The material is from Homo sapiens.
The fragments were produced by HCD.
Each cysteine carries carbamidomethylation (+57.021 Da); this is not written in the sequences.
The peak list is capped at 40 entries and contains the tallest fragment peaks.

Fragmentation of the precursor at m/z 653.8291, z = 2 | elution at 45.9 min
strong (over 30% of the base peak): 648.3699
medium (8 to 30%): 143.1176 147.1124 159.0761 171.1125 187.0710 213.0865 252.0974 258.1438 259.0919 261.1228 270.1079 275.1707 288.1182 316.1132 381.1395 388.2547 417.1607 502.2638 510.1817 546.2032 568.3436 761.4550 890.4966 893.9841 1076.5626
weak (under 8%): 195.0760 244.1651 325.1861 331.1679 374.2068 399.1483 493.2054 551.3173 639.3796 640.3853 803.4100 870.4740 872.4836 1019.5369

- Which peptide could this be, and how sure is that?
  (ac)-STGEEIPYLQK
Conf.: 0.99

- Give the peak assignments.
    147.1124 y1
  159.0761 internal TG
  187.0710 internal GE
  213.0865 b2-H2O
  258.1438 y2-NH3
  259.0919 internal EE
  261.1228 internal PY
  270.1079 b3-H2O
  275.1707 y2
  288.1182 b3
  316.1132 internal GEE
  374.2068 internal IPY
  388.2547 y3
  399.1483 b4-H2O
  417.1607 b4
  502.2638 internal PYLQ
  546.2032 b5
  551.3173 y4
  648.3699 y5
  761.4550 y6
  872.4836 y7-H2O
  890.4966 y7
  1019.5369 y8
  1076.5626 y9

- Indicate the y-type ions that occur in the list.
  y1, y2, y3, y4, y5, y6, y7, y8 and y9.

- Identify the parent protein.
  Odontogenic ameloblast-associated protein (ODAM, A1E959), residues 217 to 227.